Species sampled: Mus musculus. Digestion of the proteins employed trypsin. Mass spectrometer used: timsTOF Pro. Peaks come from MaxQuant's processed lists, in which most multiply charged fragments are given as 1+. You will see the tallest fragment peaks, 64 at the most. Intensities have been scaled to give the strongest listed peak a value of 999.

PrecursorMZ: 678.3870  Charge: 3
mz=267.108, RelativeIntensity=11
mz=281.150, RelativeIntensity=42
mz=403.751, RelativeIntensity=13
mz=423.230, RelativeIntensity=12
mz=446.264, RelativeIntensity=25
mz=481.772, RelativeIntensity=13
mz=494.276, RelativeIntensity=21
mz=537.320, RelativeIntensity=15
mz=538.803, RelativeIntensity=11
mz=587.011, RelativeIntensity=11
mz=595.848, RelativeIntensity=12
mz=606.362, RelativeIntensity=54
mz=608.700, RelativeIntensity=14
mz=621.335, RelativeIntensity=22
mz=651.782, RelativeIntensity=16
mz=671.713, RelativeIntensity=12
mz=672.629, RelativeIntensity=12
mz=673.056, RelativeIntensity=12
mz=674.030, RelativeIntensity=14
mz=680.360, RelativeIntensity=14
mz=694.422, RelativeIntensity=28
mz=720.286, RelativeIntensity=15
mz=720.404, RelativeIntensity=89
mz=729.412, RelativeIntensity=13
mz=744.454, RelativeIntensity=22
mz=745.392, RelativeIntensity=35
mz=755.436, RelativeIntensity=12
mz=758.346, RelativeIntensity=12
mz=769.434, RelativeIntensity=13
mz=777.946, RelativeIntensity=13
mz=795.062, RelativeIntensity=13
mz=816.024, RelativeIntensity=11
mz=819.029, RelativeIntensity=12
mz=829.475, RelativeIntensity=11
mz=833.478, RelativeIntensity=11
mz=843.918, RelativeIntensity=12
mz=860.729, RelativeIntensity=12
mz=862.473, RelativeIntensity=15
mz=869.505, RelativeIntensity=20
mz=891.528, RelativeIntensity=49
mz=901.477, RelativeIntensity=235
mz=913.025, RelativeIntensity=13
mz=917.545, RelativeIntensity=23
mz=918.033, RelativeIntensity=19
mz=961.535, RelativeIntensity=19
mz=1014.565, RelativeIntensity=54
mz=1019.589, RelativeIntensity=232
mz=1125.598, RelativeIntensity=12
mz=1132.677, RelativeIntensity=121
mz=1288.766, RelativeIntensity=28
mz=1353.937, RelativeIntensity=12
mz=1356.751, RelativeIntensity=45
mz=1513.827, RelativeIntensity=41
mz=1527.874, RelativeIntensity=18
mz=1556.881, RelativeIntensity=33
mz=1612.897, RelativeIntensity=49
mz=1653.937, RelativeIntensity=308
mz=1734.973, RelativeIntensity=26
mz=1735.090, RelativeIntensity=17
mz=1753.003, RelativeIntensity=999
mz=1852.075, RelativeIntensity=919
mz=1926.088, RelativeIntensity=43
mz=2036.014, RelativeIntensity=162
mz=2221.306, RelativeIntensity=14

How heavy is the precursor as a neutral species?
That works out to 2032.139 Da: (m/z − 1.00728) × 3.

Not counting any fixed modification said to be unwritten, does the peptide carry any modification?
Yes, specifically hydroxyisobutyrylation on K7.

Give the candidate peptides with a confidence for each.
EHLLLAK[hydroxyisobutyryl]QIGVEHVVVY
Probability: 90%

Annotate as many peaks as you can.
267.108 b2
281.150 y2
446.264 b7(2+)
606.362 b5
745.392 y6
777.946 b13(2+)
891.528 b7
901.477 y8
917.545 b16-18(2+)
918.033 b16-17(2+)
1014.565 y9
1019.589 b8
1125.598 y10-17
1132.677 b9
1288.766 b11
1356.751 y11
1653.937 b14
1734.973 b15-18
1753.003 b15
1852.075 b16

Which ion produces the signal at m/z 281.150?
The annotation at m/z 281.150 is y2, which stands for the last 2 residues (VY), charge 1+.

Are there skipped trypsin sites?
No.

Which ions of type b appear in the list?
b2, b5, b7, b8, b9, b11, b13, b14, b15 and b16.

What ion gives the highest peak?
The peak at m/z 1753.003 is the ion b15, which here means the first 15 residues (EHLLLAKQIGVEHVV), charge 1+.